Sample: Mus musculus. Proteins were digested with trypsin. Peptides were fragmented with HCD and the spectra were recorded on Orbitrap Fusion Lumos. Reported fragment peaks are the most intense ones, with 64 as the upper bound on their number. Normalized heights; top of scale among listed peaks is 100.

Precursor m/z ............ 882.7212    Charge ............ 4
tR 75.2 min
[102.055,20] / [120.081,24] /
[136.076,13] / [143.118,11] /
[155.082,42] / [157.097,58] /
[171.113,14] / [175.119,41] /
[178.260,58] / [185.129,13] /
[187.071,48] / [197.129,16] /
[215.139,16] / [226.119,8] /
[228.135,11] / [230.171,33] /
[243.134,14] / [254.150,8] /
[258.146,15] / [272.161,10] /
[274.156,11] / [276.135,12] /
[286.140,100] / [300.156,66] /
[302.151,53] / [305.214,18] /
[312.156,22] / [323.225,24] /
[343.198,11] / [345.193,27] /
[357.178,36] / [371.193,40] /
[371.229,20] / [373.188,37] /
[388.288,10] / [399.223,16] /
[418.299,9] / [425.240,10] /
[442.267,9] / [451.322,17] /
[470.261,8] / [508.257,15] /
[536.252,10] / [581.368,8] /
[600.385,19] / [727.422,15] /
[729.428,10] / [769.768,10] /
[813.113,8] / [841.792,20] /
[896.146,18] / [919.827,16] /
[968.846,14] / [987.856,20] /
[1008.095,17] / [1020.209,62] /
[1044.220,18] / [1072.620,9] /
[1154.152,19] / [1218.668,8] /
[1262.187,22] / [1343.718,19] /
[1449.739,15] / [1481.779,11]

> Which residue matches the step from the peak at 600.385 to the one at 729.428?
The gap amounts to 129.043; the matching residue is glutamate (E) at residue mass 129.043.

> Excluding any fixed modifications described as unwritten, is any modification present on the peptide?
Yes: a TMTpro tag on K15 and a TMTpro tag on K19.

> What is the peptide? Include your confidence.
1. VGEIAPGFAYSEYEK[+304.2071]EYEK[+304.2071]EQALIR - 99%

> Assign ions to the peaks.
Imm-E 102.055
Imm-F 120.081
Imm-Y 136.076
internal PG 155.082
b2 157.097
y1 175.119
internal IA 185.129
internal GE 187.071
internal EI-CO 215.139
internal APG 226.119
internal EI 243.134
a3 258.146
internal GFA 276.135
b3 286.140
internal GEI 300.156
internal PGF 302.151
cleaved tag 305.214
internal GEIA 371.193
a4 371.229
internal APGF 373.188
b4 399.223
a5 442.267
b5 470.261
internal PGFAY 536.252
y7 2+ 581.368
y5 600.385
y9 2+ 727.422
y6 729.428
y13 3+ 769.768
y15 3+ 841.792
y16 3+ 896.146
y17 3+ 919.827
y18 3+ 968.846
y19 3+ 987.856
y11 2+ 1008.095
y20 3+ 1020.209
y12 2+ 1072.620
y13 2+ 1154.152
y14 2+ 1218.668
y15 2+ 1262.187
y16 2+ 1343.718

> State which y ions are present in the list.
y1, y5, y6, y7, y9, y11, y12, y13, y14, y15, y16, y17, y18, y19 and y20.